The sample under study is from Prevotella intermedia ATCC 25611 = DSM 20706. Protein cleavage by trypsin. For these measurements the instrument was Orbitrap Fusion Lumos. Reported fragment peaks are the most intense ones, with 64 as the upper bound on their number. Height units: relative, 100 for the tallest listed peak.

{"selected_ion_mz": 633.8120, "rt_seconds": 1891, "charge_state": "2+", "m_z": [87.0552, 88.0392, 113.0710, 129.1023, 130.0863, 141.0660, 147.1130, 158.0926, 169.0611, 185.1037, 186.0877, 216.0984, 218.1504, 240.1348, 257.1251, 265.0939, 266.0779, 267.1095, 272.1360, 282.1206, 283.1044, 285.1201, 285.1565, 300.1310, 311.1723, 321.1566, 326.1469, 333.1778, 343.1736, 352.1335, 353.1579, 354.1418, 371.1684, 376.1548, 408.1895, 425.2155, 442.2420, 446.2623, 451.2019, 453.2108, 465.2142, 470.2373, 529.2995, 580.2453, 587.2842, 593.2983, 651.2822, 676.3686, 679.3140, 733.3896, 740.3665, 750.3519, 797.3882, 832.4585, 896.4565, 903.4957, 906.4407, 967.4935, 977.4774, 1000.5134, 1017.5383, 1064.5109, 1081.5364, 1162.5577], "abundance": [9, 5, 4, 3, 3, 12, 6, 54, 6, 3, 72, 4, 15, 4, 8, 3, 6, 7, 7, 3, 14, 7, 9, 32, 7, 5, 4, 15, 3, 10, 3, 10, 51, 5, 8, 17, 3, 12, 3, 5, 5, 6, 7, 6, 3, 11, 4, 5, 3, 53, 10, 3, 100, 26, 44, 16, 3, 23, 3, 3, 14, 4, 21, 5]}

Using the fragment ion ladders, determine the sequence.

The neutral mass is 1265.609 Da for the 2+ precursor at m/z 633.8120.

y ions in order from the C-terminus, measured from water plus a proton (19.018):
y1 147.1130: +128.0952 = K
y2 218.1504: +71.0374 = A
y3 333.1778: +115.0274 = D
y4 446.2623: +113.0845 = L/I
y5 593.2983: +147.0360 = M(+15.99)
y6 740.3665: +147.0682 = F
y7 797.3882: +57.0217 = G
y8 896.4565: +99.0683 = V
y9 967.4935: +71.0370 = A
y10 1081.5364: +114.0429 = N
Delta (MH+ - last y): 185.08 = possibly A + N, or G + Q (order not shown)

b ladder from the N-terminus, baseline proton = 1.007:
b2 186.0877: +185.0804 = possibly A + N, or G + Q (order not shown)
b3 300.1310: +114.0433 = N
b4 371.1684: +71.0374 = A
b5 470.2373: +99.0689 = V

These singly charged ions give only part of the sequence: (185.0804 Da)NAVGFM(+15.99)LDAK. Each L may be isoleucine.

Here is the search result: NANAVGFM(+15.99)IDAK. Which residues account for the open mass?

185.0804 Da is NA, whose residues add up to 185.080.
Its calculated mass is 1265.607 Da, and the precursor gives 1265.609.

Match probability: 99%
Fragment annotation:
- 147.11: y1
- 218.15: y2
- 333.18: y3
- 446.26: y4
- 593.30: y5
- 740.37: y6
- 797.39: y7
- 896.46: y8
- 967.49: y9
- 1081.54: y10
- 186.09: b2
- 300.13: b3
- 371.17: b4
- 470.24: b5
- 129.10: y1-H2O
- 130.09: y1-NH3
- 529.30: y5-CH4SO
- 676.37: y6-CH4SO
- 733.39: y7-CH4SO
- 832.46: y8-CH4SO
- 903.50: y9-CH4SO
- 1017.54: y10-CH4SO
- 1064.51: y10-NH3
- 169.06: b2-NH3
- 282.12: b3-H2O
- 283.10: b3-NH3
- 353.16: b4-H2O
- 354.14: b4-NH3
- 453.21: b5-NH3
- 87.06: a1
- 158.09: a2
- 272.14: a3
- 343.17: a4
- 442.24: a5
- 257.13: internal ANA
- 285.16: internal NAV
- 352.13: internal GFM(+15.99)
- 376.15: internal M(+15.99)ID
- 451.20: internal VGFM(+15.99)
- 465.21: internal GFM(+15.99)I
- 88.04: D immonium